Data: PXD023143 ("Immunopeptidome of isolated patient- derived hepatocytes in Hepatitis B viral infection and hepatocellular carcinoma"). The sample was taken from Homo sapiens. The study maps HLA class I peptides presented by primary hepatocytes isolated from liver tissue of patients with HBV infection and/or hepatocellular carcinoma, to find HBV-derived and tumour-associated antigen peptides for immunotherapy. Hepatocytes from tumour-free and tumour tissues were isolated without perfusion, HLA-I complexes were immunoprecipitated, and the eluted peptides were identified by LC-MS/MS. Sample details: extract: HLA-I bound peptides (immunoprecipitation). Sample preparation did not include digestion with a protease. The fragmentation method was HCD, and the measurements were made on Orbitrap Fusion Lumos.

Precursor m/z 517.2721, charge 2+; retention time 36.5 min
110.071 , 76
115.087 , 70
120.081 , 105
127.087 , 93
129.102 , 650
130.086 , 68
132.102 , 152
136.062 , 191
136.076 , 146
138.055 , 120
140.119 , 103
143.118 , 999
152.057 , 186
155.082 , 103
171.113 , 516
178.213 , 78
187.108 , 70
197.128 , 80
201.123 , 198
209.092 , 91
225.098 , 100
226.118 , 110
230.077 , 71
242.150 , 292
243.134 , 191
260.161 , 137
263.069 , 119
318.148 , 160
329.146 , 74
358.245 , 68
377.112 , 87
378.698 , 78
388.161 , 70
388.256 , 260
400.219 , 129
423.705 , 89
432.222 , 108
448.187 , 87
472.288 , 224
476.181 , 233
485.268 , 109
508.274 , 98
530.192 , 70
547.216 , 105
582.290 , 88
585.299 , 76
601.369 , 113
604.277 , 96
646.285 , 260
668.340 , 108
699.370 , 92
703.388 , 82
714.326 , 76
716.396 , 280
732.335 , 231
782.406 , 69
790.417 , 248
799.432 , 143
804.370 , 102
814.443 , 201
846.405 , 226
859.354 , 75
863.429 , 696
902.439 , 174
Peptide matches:
  AVM(ox)DNVKQI | secure
Mods: oxidation on M3
Monoisotopic mass: 1032.5274 Da
Error: +2.2 ppm
Matched intensity: 56%
Bonds covered: 7 of 8
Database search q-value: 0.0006
Protein match: Dysferlin (DYSF, O75923)
Organism: Homo sapiens
Peaks accounted for:
* 132.102 = y1
* 143.118 = a2
* 171.113 = b2
* 230.077 = DN internal
* 242.150 = y2-H2O
* 243.134 = y2-NH3
* 260.161 = y2
* 263.069 = M(ox)D internal
* 318.148 = b3
* 329.146 = DNV internal
* 377.112 = M(ox)DN internal
* 388.256 = y3
* 400.219 = y7-CH4SO^2+
* 423.705 = y7-NH3^2+
* 432.222 = y7^2+
* 476.181 = VM(ox)DN internal
* 485.268 = parent-CH4SO^2+
* 530.192 = b5-NH3
* 547.216 = b5
* 582.290 = b6-CH4SO
* 601.369 = y5
* 646.285 = b6
* 699.370 = y6-NH3
* 716.396 = y6
* 799.432 = y7-CH4SO
* 846.405 = y7-NH3
* 863.429 = y7
* 902.439 = b8